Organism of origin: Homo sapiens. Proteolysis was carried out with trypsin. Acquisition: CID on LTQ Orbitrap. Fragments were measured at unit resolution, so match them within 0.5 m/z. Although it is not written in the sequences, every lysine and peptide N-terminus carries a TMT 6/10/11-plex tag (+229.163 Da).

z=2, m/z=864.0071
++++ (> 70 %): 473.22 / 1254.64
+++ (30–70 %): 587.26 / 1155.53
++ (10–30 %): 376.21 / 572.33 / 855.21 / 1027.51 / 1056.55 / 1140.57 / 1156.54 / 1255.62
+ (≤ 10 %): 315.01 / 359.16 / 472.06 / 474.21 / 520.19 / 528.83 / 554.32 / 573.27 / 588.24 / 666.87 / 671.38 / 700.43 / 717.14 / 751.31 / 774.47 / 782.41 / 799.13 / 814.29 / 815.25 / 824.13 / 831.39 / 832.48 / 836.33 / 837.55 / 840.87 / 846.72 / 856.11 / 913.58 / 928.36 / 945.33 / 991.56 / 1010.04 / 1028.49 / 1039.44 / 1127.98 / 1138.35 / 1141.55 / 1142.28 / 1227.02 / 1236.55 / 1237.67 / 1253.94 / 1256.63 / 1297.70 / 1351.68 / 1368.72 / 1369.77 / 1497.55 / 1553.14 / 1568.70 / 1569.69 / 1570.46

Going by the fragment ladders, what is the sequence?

The neutral mass of the precursor (m/z 864.0071, 2+) is 1726.000 Da.

y-ion series, C-terminus onward, starting at 19.018 (water plus a proton):
y1 376.21: +357.19 = K(+229.16)
y2 473.22: +97.01 = P
y3 572.33: +99.11 = V
y4 671.38: +99.05 = V
y6 913.58: +242.20 = a mass that would fit E + L/I, or N + Q
y7 1027.51: +113.93 = N
y8 1140.57: +113.06 = L/I
y9 1255.62: +115.05 = D
y10 1368.72: +113.10 = L/I
Mass difference, last y ion to MH+: 358.29 = E with the terminal +229.16

b series, reading in from the N-terminus, initial value a proton (1.007):
b(n) 587.26: +586.25 = perhaps K(+229.16), after taking off the terminal +229.16
b(n) 700.43: +113.17 = L/I
b(n) 814.29: +113.86 = N
b(n) 928.36: +114.07 = N
b(n) 1056.55: +128.19 = Q
b(n) 1155.53: +98.98 = V
b(n) 1254.64: +99.11 = V
MH+ - H2O - last b ion: 454.36 = a mass that would fit K(+229.16) + P

Matched to ELDINNQVVPK, 1726.003 Da calc. The steps do not tell L from I, so the letters chosen there are not shown by the ladders.

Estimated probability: 99%
Matched peaks:
1254.64 b9
473.22 y2
587.26 b3
1155.53 b8
855.21 prec-H2O²⁺
1255.62 y9
1140.57 y8
572.33 y3
1056.55 b7
376.21 y1
1156.54 b8+i
1027.51 y7
474.21 y2+i
1237.67 y9-H2O or b9-NH3
814.29 b5
700.43 b4
928.36 b6
588.24 b3+i
1256.63 y9+i
671.38 y4
913.58 y6
1368.72 y10
1141.55 y8+i
554.32 y3-H2O
1369.77 y10+i
573.27 y3+i
1236.55 b9-H2O
1039.44 b7-NH3
815.25 b5+i
782.41 y5-NH3